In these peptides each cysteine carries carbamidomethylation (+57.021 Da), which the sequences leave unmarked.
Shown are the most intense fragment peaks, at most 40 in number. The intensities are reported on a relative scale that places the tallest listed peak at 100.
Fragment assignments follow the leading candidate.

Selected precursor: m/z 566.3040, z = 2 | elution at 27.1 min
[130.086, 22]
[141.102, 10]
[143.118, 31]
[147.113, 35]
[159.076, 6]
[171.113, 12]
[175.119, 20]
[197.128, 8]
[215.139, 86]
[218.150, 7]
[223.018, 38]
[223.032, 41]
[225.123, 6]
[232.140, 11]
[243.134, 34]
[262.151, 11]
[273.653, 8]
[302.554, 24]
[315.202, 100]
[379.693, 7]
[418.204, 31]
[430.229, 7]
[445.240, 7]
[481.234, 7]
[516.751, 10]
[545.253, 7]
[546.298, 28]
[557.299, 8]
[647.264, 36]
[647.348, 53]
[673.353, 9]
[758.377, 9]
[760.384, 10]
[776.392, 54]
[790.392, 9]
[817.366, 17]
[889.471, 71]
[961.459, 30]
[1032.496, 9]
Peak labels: 175.12 y1, 232.14 y2, 418.20 y4, 546.30 y5, 273.65 y5(2+), 647.35 y6, 776.39 y7, 889.47 y8, 445.24 y8(2+), 243.13 b2, 758.38 y7-H2O, 379.69 y7-H2O(2+), 225.12 b2-H2O, 215.14 a2, 557.30 p-H2O(2+)
Best candidate: EILETKGEGR
P(correct): 99%
Error: +0.3 ppm
Explained intensity: 47%
Bonds covered: 7 of 9
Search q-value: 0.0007
Protein: 4-hydroxy-4-methyl-2-oxoglutarate aldolase (KK1_029835, A0A151S0X6)
Protein positions: 56-65
Organism: Cajanus cajan
Precursor neutral mass: 1130.593 Da

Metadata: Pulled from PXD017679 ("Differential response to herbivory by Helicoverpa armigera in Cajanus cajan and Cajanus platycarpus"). Taxon: Cajanus cajan. Conditions of this sample: material: leaf. The protease here was trypsin. Acquisition was done on Q Exactive HF.